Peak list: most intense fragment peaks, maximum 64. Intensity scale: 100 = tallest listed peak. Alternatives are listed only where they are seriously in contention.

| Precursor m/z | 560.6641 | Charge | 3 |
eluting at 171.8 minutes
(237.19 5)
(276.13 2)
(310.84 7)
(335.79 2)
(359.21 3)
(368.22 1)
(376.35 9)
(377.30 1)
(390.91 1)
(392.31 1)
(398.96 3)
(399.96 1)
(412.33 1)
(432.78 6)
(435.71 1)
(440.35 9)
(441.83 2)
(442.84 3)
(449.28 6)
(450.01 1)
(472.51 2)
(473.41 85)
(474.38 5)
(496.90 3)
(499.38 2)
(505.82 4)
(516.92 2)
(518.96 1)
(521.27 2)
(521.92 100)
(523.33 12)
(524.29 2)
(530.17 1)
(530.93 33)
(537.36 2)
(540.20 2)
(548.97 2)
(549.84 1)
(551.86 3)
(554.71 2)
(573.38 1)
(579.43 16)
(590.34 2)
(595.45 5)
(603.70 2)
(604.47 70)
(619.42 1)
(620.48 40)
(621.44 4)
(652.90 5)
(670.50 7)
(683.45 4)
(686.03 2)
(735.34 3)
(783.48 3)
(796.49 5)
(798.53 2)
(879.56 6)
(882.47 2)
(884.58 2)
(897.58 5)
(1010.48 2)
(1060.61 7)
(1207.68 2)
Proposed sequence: [TMT6plex]-AGDPILTYFPK[TMT6plex], highly likely
Modifications: a TMT 6/10/11-plex tag on the N-terminus and a TMT 6/10/11-plex tag on K11; Formula: C75[13C]8H128N14[15N]2O20; Calculated mass: 1678.9700 Da; Precursor error: +0.3 ppm; Bond coverage: 6 of 10; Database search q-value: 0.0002; Species: Homo sapiens; Precursor neutral mass: 1678.970 Da; Residues the ladder does not order: A1-I5
Annotated peaks: y3++ (310.84), y1-NH3+ (359.21), y1+ (376.35), y1+ isotope (377.30), b6++ (398.96), b7-H2O++ (440.35), y5++ (442.84), b7++ (449.28), y2+ (473.41), y2+ isotope (474.38), b8-H2O++ (521.92), b8++ (530.93), y8++ or b9++ (604.47), y3+ (620.48), y3+ isotope (621.44), b5+ (683.45), y4+ (783.48), b6+ (796.49), b7-H2O+ (879.56), y5+ (884.58), b7+ (897.58), b8+ (1060.61)

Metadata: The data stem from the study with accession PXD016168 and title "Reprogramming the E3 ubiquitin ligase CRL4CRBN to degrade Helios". In terms of species, the sample is from Homo sapiens. Proteins were subjected to digestion with trypsin. For these measurements the instrument was Orbitrap Fusion Lumos and fragmentation was done by CID. Expect fragment mass errors of up to 0.5 m/z.